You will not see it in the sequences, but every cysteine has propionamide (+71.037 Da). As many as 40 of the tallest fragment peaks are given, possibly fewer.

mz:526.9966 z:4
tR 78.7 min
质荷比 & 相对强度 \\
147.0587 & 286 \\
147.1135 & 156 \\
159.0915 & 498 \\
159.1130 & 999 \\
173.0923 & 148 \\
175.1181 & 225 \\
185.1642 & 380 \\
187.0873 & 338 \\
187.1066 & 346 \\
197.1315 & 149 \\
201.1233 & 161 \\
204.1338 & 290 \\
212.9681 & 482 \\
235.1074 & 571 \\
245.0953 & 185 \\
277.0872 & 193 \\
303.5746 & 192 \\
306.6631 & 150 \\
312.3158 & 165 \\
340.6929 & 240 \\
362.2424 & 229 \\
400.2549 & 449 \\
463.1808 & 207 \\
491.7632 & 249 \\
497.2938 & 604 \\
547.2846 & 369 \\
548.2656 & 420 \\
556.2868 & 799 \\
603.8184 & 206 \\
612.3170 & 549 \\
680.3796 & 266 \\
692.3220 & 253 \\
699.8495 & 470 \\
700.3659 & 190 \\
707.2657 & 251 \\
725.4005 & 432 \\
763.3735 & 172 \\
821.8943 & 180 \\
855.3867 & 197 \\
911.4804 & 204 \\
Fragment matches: y1 = 147.1135, immonium W = 159.0915, a2 = 159.1130, b2 = 187.1066, PM(ox) internal = 245.0953, y5²⁺ = 306.6631, b4 = 463.1808, y8²⁺ = 491.7632, y4 = 497.2938, y9-H2O²⁺ = 547.2846, y13³⁺ = 548.2656, y9²⁺ = 556.2868, y10-H2O²⁺ = 603.8184, y5 = 612.3170, y11²⁺ = 699.8495, b6 = 707.2657, y6 = 725.4005, y13²⁺ = 821.8943, y7 = 911.4804
Call: SVM(ox)EPM(ox)CLEAWLDGHRK
Estimated probability: 0.99
PTMs: oxidation on M3 and oxidation on M6 | Elemental formula: C89H141N25O28S3 | Calculated monoisotopic mass: 2103.9540 Da | Precursor mass error: +1.6 ppm | Backbone bonds with an ion: 10 of 16 | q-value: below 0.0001 | Protein match: 3-hydroxyanthranilate 3,4-dioxygenase (HAAO, Q0VCA8) | Location: 176-192 | Taxon: Bos taurus | Order taken from the database: S1-V2, M3-E4, P5-M6, C7-L8, G14-R16

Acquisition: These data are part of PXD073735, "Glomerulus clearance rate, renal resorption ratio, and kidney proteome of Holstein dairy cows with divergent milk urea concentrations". Origin (species): Bos taurus. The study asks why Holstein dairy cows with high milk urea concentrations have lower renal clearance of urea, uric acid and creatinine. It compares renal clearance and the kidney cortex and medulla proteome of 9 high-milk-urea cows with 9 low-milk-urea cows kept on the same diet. Sample conditions: strain: German Holstein; material: kidney cortex and medulla; medium: total mixed ration, 15% crude protein. The peptides result from digestion with trypsin. Mass spectrometer: Q Exactive HF.